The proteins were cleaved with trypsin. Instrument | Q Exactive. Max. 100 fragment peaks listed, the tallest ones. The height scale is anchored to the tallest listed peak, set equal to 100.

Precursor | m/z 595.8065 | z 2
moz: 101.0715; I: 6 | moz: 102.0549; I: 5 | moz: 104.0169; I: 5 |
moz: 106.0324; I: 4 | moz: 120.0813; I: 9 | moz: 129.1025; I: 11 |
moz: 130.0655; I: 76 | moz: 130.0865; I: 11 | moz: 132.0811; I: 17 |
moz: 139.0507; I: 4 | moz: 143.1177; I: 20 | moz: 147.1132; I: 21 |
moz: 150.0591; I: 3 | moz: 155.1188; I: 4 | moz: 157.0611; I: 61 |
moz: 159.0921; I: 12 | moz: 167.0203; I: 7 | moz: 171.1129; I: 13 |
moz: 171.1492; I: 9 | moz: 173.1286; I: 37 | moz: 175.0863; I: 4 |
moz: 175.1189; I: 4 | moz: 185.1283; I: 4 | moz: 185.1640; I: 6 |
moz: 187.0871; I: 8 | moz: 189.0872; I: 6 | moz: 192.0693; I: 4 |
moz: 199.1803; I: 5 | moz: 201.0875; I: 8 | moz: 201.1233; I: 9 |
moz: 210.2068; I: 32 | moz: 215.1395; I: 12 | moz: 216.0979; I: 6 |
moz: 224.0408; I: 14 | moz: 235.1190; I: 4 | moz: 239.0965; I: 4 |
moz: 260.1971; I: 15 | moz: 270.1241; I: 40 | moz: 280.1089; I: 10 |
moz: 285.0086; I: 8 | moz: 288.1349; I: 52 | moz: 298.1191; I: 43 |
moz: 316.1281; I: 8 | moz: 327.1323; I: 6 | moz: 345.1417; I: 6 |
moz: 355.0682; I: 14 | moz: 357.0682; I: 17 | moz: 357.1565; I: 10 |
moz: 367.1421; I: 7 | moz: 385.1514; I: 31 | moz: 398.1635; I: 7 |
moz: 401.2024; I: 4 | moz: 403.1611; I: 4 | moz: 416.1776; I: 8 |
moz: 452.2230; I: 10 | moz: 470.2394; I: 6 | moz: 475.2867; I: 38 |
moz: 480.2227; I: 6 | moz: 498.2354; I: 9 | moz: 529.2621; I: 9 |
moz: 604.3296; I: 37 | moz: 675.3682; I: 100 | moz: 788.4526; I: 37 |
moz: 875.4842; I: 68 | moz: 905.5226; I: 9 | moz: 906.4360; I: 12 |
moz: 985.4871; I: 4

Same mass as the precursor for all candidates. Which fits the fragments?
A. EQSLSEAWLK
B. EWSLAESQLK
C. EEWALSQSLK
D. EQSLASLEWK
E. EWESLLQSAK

B
A count of matched b and y ions gives 3 for A, 9 for B, 3 for C, 3 for D and 3 for E.

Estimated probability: 0.99
Marked peaks: y1 (147.11), y2 (260.20), y4 (475.29), y5 (604.33), y6 (675.37), y7 (788.45), y8 (875.48), b2 (316.13), b3 (403.16), y1-H2O (129.10), y1-NH3 (130.09), b2-H2O (298.12), b3-H2O (385.15), b4-H2O (498.24), a1 (102.05), a2 (288.13), internal SL-CO (173.13), internal LA (185.13), internal AE (201.09), internal SL (201.12), internal SQ (216.10), internal ESQ-H2O (327.13), internal ESQ (345.14), internal SLAE (401.20), internal AESQ (416.18), imm(Q) (101.07), imm(W) (159.09)